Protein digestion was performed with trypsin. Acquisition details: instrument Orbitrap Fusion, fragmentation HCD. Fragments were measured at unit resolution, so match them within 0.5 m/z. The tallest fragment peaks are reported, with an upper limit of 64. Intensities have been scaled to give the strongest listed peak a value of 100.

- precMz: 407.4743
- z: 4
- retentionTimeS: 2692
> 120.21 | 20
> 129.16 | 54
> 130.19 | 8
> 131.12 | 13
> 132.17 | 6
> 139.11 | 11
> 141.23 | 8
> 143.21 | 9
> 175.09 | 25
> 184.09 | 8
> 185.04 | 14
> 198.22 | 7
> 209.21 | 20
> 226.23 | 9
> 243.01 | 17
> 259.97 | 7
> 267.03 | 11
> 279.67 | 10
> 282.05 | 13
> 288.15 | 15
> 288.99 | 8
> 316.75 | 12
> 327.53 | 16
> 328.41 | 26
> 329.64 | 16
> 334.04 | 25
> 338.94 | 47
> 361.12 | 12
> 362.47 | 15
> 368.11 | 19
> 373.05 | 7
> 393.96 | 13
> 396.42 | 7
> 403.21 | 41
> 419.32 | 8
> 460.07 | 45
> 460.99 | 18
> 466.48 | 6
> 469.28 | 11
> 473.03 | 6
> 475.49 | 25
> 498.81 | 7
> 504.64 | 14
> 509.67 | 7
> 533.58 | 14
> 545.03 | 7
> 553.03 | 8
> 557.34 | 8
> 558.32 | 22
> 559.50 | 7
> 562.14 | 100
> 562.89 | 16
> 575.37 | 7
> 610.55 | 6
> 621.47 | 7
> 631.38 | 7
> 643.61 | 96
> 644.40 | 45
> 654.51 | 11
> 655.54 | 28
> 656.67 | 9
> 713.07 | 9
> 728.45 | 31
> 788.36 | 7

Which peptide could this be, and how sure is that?
  VNKYGFIETPFRR - 0.99

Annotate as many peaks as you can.
562.14 y9++ or b5; 643.61 y10++; 338.94 y5++; 460.07 y7++; 175.09 y1; 558.32 y4-NH3; 120.21 imm. F; 288.15 y4++; 533.58 y8++; 557.34 y4-H2O; 559.50 y4-NH3 isotope; 788.36 y6-NH3

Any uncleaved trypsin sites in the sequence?
2; cleavage was missed after K3 and R12.

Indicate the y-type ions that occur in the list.
y1, y4, y5, y7, y8 and y10.

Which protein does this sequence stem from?
DNA-directed RNA polymerase subunit beta (rpoB, A9W8N8), residues 589 to 601.